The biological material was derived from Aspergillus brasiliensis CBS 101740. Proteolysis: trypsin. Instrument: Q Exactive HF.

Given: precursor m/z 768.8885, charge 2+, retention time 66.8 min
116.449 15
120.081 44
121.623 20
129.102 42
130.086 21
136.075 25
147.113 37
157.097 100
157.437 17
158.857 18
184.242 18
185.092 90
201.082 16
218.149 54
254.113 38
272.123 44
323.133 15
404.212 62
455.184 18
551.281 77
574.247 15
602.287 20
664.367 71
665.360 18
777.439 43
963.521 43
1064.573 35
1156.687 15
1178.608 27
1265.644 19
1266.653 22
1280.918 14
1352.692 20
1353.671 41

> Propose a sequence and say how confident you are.
SPSSNTWIIFGEAK (0.99)

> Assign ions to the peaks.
{"y1": 147.113, "y2": 218.149, "y4": 404.212, "y5": 551.281, "y6": 664.367, "y7": 777.439, "y8": 963.521, "y9": 1064.573, "y10": 1178.608, "y11": 1265.644, "y12": 1352.692, "b2": 185.092, "b3": 272.123, "b6": 574.247, "y1-H2O": 129.102, "y1-NH3": 130.086, "b3-H2O": 254.113, "b5-H2O": 455.184, "a2": 157.097, "imm. F": 120.081, "y11 isotope": 1266.653}

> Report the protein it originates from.
Nascent polypeptide-associated complex subunit alpha (ASPBRDRAFT_46374, A0A1L9UBL5), residues 90 to 103.

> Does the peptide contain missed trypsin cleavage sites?
Missed sites: 0.